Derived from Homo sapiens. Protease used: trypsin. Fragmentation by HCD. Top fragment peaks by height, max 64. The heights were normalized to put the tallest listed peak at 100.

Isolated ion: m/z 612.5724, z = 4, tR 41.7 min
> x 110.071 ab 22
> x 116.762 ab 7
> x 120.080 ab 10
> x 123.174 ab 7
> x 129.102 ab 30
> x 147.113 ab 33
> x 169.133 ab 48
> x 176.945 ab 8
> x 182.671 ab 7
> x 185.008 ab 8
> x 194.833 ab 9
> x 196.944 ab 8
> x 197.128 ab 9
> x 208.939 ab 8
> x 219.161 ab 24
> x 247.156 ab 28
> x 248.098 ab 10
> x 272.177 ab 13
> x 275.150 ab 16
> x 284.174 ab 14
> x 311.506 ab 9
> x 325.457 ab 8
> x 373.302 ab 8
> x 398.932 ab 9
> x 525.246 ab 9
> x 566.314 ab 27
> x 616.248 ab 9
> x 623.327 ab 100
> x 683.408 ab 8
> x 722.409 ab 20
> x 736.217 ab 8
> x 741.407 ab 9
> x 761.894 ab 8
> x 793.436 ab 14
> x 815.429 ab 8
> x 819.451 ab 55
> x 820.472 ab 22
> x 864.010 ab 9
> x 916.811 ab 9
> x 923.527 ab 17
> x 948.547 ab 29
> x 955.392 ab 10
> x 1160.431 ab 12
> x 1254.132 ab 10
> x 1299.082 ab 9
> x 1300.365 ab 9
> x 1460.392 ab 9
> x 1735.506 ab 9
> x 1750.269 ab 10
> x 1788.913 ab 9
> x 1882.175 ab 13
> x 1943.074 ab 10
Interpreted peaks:
immonium H: 110.07
y1-H2O: 129.10
y1: 147.11
y2: 284.17
y5: 566.31
y6: 623.33
y7: 722.41
b14^2: 741.41
y8: 819.45
Sequence: KPGDLSDELRISLGM[Oxidation]PVGPNAHK (90%)
PTMs: oxidation on M15
Molecular formula: C105H175N31O34S
Calculated monoisotopic mass: 2446.2638 Da
Mass error: -1.4 ppm
Intensity explained: 38%
Bond coverage: 7 of 22
Taxon: Homo sapiens
Neutral mass: 2446.260 Da
Stretches of unproven order: K1-G14, P19-A21